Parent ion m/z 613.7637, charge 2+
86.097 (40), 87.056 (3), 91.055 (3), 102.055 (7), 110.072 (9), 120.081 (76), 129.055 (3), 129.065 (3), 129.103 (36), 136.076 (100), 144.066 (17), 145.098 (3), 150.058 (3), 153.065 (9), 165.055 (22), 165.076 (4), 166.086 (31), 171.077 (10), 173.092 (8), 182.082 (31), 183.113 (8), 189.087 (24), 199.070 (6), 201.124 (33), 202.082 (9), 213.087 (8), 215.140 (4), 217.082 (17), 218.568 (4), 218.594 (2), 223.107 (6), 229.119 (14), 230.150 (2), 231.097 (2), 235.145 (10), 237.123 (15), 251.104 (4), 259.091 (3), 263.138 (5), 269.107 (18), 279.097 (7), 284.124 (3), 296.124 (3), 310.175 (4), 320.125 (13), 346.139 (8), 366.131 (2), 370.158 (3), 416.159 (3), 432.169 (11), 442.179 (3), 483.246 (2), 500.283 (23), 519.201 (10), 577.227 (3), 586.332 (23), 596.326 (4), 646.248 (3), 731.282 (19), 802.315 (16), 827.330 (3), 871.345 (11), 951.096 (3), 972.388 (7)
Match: MHYSPDASTAF
Posterior probability: 99%
Mods: none | Monoisotopic mass: 1225.5074 Da | Source protein: Cytochrome b (MT-CYB, P00156) | Position in protein: 53-63 | Species: Homo sapiens | Order taken from the database: M1-H2, P5-D6, S8-T9
Labelled peaks:
166.086	y1+
237.123	y2+
269.107	b2+
432.169	b3+
519.201	b4+
731.282	b6+
802.315	b7+
871.345	b8-H2O+
972.388	b9-H2O+
145.098	int(TA-CO)
171.077	int(ST-H2O)
173.092	int(TA)
189.087	int(ST)
213.087	int(PD)
223.107	int(YS-CO)
251.104	int(YS)
284.124	int(PDA)
110.072	imm(H)
120.081	imm(F)
136.076	imm(Y)

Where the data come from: Organism(s): Homo sapiens. Sample details: extract: MHC class I immunoprecipitated peptides. The experiment did not involve protease digestion of the sample. What were the spectra measured on? orbitrap.